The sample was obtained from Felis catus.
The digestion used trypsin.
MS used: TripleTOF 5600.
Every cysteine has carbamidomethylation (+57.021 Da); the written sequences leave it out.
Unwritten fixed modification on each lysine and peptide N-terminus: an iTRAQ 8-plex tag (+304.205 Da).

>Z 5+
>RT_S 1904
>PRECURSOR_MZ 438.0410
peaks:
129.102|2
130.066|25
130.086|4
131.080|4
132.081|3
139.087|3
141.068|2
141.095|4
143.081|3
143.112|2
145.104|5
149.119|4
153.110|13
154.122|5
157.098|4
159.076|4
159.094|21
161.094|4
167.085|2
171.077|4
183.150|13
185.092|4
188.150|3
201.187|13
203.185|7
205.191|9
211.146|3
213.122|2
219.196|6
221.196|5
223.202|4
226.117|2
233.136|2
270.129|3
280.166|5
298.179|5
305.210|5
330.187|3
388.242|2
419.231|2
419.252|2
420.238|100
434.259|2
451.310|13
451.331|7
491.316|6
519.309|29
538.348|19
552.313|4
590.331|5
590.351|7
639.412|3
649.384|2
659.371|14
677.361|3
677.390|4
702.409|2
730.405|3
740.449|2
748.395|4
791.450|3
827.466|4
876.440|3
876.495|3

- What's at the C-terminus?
  K, lysine.

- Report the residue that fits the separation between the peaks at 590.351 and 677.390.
  The gap is 87.039, which matches serine (S), residue mass 87.032.

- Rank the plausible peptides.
  DVASAQWSPLSTTSK 99%

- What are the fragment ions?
  internal-AS-CO = 131.080 | internal-SP-CO = 157.098 | internal-AS = 159.076 | immonium W = 159.094 | internal-PL-CO = 183.150 | internal-SP = 185.092 | internal-PL = 211.146 | cleaved tag = 305.210 | b1+ = 420.238 | y1+ = 451.310 | a2+ = 491.316 | b2+ = 519.309 | y2+ = 538.348 | b3+ = 590.351 | a4+ = 649.384 | b4-H2O+ = 659.371 | b4+ = 677.390 | b5-H2O+ = 730.405 | y4+ = 740.449 | y5+ = 827.466

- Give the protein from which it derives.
  Titin (TTN, A0ABI8A553), residues 19493 to 19507.

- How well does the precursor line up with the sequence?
  The error is -7.0 ppm, given a calculated m/z of 438.0441.

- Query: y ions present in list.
  y1, y2, y4 and y5.